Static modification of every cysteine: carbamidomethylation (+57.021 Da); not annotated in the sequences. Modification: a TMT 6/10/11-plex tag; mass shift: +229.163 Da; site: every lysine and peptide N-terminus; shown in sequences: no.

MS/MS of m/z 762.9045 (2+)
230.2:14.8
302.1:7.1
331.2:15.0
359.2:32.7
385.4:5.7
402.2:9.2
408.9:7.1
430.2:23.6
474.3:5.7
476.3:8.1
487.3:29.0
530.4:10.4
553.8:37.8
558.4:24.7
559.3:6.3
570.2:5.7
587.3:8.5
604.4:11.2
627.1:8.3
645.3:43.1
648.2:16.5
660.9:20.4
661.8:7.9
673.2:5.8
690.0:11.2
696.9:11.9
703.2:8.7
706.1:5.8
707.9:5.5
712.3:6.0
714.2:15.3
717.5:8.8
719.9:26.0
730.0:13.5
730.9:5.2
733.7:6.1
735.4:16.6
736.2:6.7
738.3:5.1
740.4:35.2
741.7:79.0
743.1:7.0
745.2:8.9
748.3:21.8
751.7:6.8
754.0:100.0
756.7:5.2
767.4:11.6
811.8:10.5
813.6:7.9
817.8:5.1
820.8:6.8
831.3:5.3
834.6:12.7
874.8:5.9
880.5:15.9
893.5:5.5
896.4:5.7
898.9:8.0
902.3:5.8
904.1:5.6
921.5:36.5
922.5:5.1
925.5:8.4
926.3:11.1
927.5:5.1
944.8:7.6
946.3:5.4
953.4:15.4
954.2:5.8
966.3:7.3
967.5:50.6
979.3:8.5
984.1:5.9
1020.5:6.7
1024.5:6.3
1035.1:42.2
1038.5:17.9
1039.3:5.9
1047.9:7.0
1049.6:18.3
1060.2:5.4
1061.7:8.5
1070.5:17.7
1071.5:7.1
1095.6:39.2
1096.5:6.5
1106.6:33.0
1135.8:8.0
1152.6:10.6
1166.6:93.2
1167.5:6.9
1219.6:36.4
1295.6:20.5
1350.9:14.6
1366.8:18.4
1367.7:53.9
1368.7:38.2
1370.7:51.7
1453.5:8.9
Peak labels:
- a1+, 331.2
- b1+, 359.2
- a2+ or y3-NH3+, 402.2
- b2+, 430.2
- y4+, 476.3
- b3+, 487.3
- a4+, 530.4
- b4+, 558.4
- b4+ M+1, 559.3
- y5-NH3+, 587.3
- y5+, 604.4
- b5+, 645.3
- b6-H2O+, 740.4
- precursor-H2O++, 754.0
- y6+, 767.4
- y7+, 880.5
- a7+, 893.5
- b7+, 921.5
- b7+ M+1, 922.5
- y8+, 967.5
- y9-H2O+, 1020.5
- y9+, 1038.5
- y9+ M+1, 1039.3
- b8+, 1049.6
- y10+, 1095.6
- y10+ M+1, 1096.5
- b9+, 1106.6
- y11+, 1166.6
- y11+ M+1, 1167.5
- b10+, 1219.6
Putative peptide: EAGASLYQGLMR 0.99
PTMs: only the fixed ones; Theoretical neutral mass: 1523.7969 Da; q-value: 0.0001; Protein match: Piezo-type mechanosensitive ion channel component 1 (PIEZO1, Q92508); Position in protein: 1632-1643; Taxon: Homo sapiens; Residues the ladder does not order: M11-R12

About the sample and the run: The sample comes from Homo sapiens. Sample conditions: fraction: 5. The protein sample was treated with trypsin for digestion. The instrument was Orbitrap Fusion Lumos, and the fragmentation method was CID. Fragment tolerance: 0.5 m/z.